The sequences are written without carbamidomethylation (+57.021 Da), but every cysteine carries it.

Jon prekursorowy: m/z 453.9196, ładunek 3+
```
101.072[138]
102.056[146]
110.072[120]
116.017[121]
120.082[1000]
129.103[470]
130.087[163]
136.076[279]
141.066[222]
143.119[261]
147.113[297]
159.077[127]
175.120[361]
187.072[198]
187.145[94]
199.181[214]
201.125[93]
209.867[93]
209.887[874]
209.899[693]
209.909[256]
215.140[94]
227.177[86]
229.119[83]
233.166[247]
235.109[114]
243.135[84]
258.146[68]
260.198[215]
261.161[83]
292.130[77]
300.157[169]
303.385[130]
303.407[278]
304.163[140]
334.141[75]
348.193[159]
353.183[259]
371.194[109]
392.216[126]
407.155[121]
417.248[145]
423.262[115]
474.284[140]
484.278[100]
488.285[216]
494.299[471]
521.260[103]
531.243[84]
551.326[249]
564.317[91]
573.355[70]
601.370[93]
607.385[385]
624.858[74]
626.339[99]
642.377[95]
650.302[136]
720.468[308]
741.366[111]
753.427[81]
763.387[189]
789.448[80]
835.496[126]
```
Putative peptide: ELQLLLEETGSK
Confidence: highly likely
PTMs: none | Chemical formula: C59H102N14O22 | Mass error: +5.6 ppm | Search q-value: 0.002 | Measured neutral mass: 1358.737 Da
Peaks accounted for:
```
101.072[138] = immonium Q
102.056[146] = a1
110.072[120] = n/a
116.017[121] = n/a
120.082[1000] = n/a
129.103[470] = y1-H2O
130.087[163] = y1-NH3
136.076[279] = n/a
141.066[222] = n/a
143.119[261] = n/a
147.113[297] = y1
159.077[127] = n/a
175.120[361] = n/a
187.072[198] = n/a
187.145[94] = n/a
199.181[214] = n/a
201.125[93] = n/a
209.867[93] = n/a
209.887[874] = n/a
209.899[693] = n/a
209.909[256] = n/a
215.140[94] = a2
227.177[86] = n/a
229.119[83] = n/a
233.166[247] = n/a
235.109[114] = n/a
243.135[84] = b2
258.146[68] = n/a
260.198[215] = n/a
261.161[83] = n/a
292.130[77] = n/a
300.157[169] = n/a
303.385[130] = n/a
303.407[278] = n/a
304.163[140] = n/a
334.141[75] = n/a
348.193[159] = n/a
353.183[259] = b3-H2O
371.194[109] = b3
392.216[126] = y4
407.155[121] = n/a
417.248[145] = n/a
423.262[115] = n/a
474.284[140] = n/a
484.278[100] = b4
488.285[216] = n/a
494.299[471] = n/a
521.260[103] = y5
531.243[84] = n/a
551.326[249] = n/a
564.317[91] = n/a
573.355[70] = n/a
601.370[93] = n/a
607.385[385] = n/a
624.858[74] = n/a
626.339[99] = n/a
642.377[95] = n/a
650.302[136] = y6
720.468[308] = n/a
741.366[111] = n/a
753.427[81] = n/a
763.387[189] = y7
789.448[80] = n/a
835.496[126] = n/a
```
Apparently also in the isolation window: RLFGVSTLDVVR (3+, m/z 454.60): y1 (175.120); b4 (474.284); y4 (488.285); b5 (573.355); y5 (601.370); y7 (789.448)

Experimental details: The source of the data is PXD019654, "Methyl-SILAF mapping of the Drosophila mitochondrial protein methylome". This one is from Drosophila melanogaster. Protease for the digest: trypsin. The experiment used HCD for fragmentation.